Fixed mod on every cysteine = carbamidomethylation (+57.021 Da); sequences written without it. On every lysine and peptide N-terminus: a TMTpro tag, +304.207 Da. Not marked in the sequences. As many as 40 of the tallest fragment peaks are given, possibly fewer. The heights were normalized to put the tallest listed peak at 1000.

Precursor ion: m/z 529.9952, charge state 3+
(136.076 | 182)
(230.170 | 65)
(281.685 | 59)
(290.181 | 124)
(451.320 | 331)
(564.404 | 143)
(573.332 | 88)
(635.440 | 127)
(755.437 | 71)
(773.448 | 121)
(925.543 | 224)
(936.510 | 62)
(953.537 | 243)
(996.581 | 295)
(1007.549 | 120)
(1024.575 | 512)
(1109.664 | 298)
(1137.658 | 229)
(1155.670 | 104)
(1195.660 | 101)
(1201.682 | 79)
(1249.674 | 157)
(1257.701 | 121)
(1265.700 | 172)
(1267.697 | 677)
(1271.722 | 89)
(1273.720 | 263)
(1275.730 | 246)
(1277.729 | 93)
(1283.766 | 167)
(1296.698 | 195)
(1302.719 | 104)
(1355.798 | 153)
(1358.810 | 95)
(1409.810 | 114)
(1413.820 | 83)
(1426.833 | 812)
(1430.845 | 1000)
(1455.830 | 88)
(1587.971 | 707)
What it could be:
1. REISYAIK - 0.90
Modified residues: only the fixed ones; Formula: C60[13C]14H124N14[15N]4O19; Theoretical neutral mass: 1586.9641 Da; Matched intensity: 41%; Cleavages seen: 3 of 7; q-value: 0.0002
Peaks accounted for:
ion	m/z
parent	1587.971
b6	1024.575
y1	451.320
a7	1109.664
a6	996.581
b5	953.537
b7	1137.658
a5	925.543
imm. Y	136.076
y2	564.404
y3	635.440
b4-NH3	773.448
b6-NH3	1007.549
b2-NH3	573.332
b5-NH3	936.510

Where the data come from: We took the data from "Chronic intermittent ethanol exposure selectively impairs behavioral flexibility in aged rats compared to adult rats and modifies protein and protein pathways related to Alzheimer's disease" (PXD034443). The biological source of the sample is Rattus norvegicus. Sample details: material: hippocampus; time: aged (70 weeks old at start); tmt mix: ethanol gavage and water gavage rats; fraction: 9. For digestion, trypsin was used. Instrument of acquisition: Q Exactive HF.